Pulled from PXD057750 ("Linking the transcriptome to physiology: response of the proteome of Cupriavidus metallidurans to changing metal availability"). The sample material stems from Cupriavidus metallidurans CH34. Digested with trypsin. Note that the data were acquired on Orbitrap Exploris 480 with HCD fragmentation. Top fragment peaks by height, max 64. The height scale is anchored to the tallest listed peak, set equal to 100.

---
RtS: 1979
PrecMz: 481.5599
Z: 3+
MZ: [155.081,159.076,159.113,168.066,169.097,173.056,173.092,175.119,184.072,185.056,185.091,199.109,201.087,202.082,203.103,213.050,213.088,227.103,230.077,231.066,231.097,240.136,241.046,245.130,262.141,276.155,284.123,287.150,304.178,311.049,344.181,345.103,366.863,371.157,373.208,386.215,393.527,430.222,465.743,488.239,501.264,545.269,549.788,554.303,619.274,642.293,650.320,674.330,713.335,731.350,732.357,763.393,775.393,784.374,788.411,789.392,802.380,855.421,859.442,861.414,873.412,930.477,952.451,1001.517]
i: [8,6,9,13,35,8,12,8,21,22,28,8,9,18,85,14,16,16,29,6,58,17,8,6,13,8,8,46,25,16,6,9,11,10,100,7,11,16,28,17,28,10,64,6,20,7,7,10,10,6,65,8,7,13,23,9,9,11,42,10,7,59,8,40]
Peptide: NDDPAAASRPWDK
Assignment confidence: 99%
Competing matches: n/a
Formula: C61H91N19O22
Protein: 3-oxoacyl-[acyl-carrier-protein] synthase 2 (fabF, Q1LKM3)
Observed mass: 1441.658 Da
Stretches of unproven order: N1-D2, S8-R9, P10-W11, D12-K13
Peak annotations: 549.788 = y10^2 | 930.477 = y8 | 859.442 = y7 | 1001.517 = y9 | 230.077 = b2 | 501.264 = y9^2 | 465.743 = y8^2 | 788.411 = y6 | 202.082 = a2 | 240.136 = internal PAA | 430.222 = y7^2 | 213.050 = b2-NH3 | 262.141 = y2 | 366.863 = y10^3 | 545.269 = y4 | 345.103 = b3 | 284.123 = internal DPA | 386.215 = internal AASR | 554.303 = internal PAAASR
Probably mixed in: TELMDPEK (2+, m/z 481.73): 231.097 = b2 | 276.155 = y2 | 344.181 = b3 | 373.208 = y3 | 488.239 = y4 | 619.274 = y5 | 732.357 = y6